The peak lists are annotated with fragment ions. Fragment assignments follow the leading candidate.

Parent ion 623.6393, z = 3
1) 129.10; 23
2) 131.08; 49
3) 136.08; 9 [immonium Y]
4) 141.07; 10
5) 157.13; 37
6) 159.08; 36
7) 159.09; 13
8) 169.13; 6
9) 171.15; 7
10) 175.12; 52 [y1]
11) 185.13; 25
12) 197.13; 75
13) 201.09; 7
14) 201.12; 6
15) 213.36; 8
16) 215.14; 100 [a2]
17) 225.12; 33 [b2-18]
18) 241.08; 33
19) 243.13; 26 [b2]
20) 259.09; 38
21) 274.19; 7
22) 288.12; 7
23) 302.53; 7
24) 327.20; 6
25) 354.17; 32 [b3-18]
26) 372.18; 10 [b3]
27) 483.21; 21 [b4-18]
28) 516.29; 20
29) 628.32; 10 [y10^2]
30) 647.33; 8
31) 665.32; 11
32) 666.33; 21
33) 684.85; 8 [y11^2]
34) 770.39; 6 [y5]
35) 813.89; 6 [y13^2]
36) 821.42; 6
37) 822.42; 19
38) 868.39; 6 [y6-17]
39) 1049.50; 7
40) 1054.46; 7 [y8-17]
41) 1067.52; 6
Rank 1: ELEELALADDYFRER
Match confidence: probable
Competing matches: -
Mods: none | Share of listed intensity explained: 40% | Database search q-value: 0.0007

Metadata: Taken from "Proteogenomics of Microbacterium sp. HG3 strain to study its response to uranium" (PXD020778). The specimen is from Microbacterium sp. Sample details: strain: HG3. Digestion enzyme: trypsin. Instrument: Q Exactive HF.